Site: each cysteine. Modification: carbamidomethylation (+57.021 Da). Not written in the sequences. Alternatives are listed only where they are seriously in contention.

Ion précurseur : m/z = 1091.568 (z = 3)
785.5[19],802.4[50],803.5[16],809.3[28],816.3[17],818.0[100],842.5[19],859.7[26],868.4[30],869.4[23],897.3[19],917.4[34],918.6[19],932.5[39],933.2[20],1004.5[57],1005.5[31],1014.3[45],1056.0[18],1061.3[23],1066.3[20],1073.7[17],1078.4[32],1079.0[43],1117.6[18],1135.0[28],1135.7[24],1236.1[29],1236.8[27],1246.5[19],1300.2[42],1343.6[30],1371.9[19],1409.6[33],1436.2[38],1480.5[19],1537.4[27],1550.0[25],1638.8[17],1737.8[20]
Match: KCLREEIHKDLLVTGAYEISDQSGGAGGLR
Confidence in the match: 0.99
Modifications: only the fixed ones | Molecular formula: C139H230N42O47S | Calculated mass: 3271.6619 Da | Intensity explained: 67% | Protein match: Transmembrane emp24 domain-containing protein 10 (TMED10, P49755) | Residues: 42-71 | Precursor neutral mass: 3271.682 Da | Order taken from the database: K1-E6, I7-L12, G24-L29
What each peak is:
785.5[19] [unassigned],802.4[50] [y9],803.5[16] [y9 iso1],809.3[28] [unassigned],816.3[17] [b6],818.0[100] [b13²⁺],842.5[19] [unassigned],859.7[26] [unassigned],868.4[30] [b14²⁺],869.4[23] [unassigned],897.3[19] [b15²⁺],917.4[34] [y10],918.6[19] [unassigned],932.5[39] [b16²⁺],933.2[20] [unassigned],1004.5[57] [y11],1005.5[31] [y11 iso1],1014.3[45] [b17²⁺],1056.0[18] [unassigned],1061.3[23] [unassigned],1066.3[20] [unassigned],1073.7[17] [unassigned],1078.4[32] [unassigned],1079.0[43] [b18²⁺],1117.6[18] [y12],1135.0[28] [b19²⁺],1135.7[24] [unassigned],1236.1[29] [b21²⁺],1236.8[27] [unassigned],1246.5[19] [y13],1300.2[42] [b22²⁺],1343.6[30] [b23²⁺],1371.9[19] [unassigned],1409.6[33] [y14],1436.2[38] [y27²⁺ or b26²⁺],1480.5[19] [unassigned],1537.4[27] [unassigned],1550.0[25] [b29²⁺],1638.8[17] [y17],1737.8[20] [y18]

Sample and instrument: The sample material stems from Homo sapiens. Sample conditions: material: cultured cells; health: colorectal cancer; mixed cell lines: SW480 (non-metastatic) and SW620 (metastatic). Proteins were subjected to digestion with trypsin. Instrument used: LTQ Orbitrap Velos. The fragment scans are low resolution (about ±0.5 m/z).